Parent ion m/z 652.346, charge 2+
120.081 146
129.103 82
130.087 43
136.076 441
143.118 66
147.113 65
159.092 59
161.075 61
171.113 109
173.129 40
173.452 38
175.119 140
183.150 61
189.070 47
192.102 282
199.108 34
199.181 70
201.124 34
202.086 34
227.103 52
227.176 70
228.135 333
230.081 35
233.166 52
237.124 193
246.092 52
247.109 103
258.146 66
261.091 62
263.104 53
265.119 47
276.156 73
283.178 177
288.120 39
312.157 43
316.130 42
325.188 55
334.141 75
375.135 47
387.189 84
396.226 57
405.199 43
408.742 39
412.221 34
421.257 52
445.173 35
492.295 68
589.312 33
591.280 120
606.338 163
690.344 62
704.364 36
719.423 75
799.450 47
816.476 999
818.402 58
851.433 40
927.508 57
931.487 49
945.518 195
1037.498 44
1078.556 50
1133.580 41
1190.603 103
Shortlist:
* LGGMEPINAFVR (0.99)
Modified residues: none
Theoretical neutral mass: 1302.6754 Da
Explained intensity: 51%
Backbone bonds with an ion: 10 of 11
Source protein: DNA-binding transcriptional regulator NtrC (HMPREF0397_1031, D5RCU6)
Position in protein: 258-269
Taxon: Fusobacterium nucleatum
Observed mass: 1302.677 Da
Stretches of unproven order: F10-V11
Peak labels: 120.081 = imm(F); 143.118 = a2; 161.075 = int(GM-28); 171.113 = b2; 175.119 = y1; 189.070 = int(GM); 199.108 = int(EP-28); 227.103 = int(EP); 228.135 = b3; 246.092 = int(GGM); 261.091 = int(ME); 325.188 = int(PIN); 375.135 = int(GGME); 396.226 = int(PINA); 408.742 = y7(2+); 421.257 = y3; 492.295 = y4; 589.312 = y5-17; 606.338 = y5; 719.423 = y6; 799.450 = y7-17; 816.476 = y7; 927.508 = y8-18; 945.518 = y8; 1133.580 = y10; 1190.603 = y11
Further peaks fit a co-eluting peptide: YTADFLWEEK (2+, m/z 651.31): 147.113 = y1; 265.119 = b2; 276.156 = y2; 405.199 = y3; 591.280 = y4; 704.364 = y5; 851.433 = y6; 1037.498 = y8

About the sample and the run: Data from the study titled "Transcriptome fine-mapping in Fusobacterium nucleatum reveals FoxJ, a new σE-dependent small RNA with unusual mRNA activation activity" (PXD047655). Source organism: Fusobacterium nucleatum subsp. nucleatum ATCC 23726. Proteins were proteolysed with trypsin. Mass spectrometer: Orbitrap Fusion. Fragmentation method: HCD.